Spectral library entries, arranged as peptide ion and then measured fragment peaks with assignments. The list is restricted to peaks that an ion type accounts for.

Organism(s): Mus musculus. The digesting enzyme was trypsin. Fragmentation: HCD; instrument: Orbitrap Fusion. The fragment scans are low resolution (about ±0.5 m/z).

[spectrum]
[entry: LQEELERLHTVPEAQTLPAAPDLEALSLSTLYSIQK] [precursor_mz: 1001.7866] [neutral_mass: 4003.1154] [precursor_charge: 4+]
| Peak m/z | Int. | label |
| :--- | :--- | :--- |
| 130.07 | 62 | y1-NH3 |
| 147.12 | 52 | y1 |
| 257.15 | 73 | y2-H2O |
| 258.14 | 103 | y2-NH3 |
| 275.14 | 92 | y2 |
| 388.12 | 47 | y3 |
| 475.39 | 274 | y4 |
| 638.29 | 167 | y5 |
| 639.36 | 76 | y5 M+1 |
| 751.47 | 108 | y6 |
| 752.56 | 57 | y6 M+1 |
| 852.40 | 287 | y7 |
| 853.54 | 78 | y7 M+1 |
| 887.60 | 107 | b15(2+) |
| 894.78 | 133 | b24(3+) |
| 938.22 | 183 | b16(2+) |
| 939.45 | 374 | y8 |
| 940.52 | 175 | y8 M+1 |
| 994.70 | 830 | b17(2+) |
| 1052.56 | 225 | y9 |
| 1053.70 | 73 | y9 M+1 |
| 1078.74 | 286 | b19(2+) |
| 1114.35 | 999 | b20(2+) |
| 1139.57 | 300 | y10 |
| 1140.61 | 131 | y10 M+1 |
| 1220.34 | 247 | b22(2+) |
| 1252.80 | 95 | y11 |
| 1253.83 | 61 | y11 M+1 |
| 1323.72 | 83 | y12 |
| 1341.45 | 101 | b24(2+) |
| 1348.75 | 149 | b11 |
| 1349.75 | 104 | b11 M+1 |
| 1376.81 | 166 | b25(2+) |
| 1433.50 | 58 | b26(2+) |
Confidence in the match: 0.98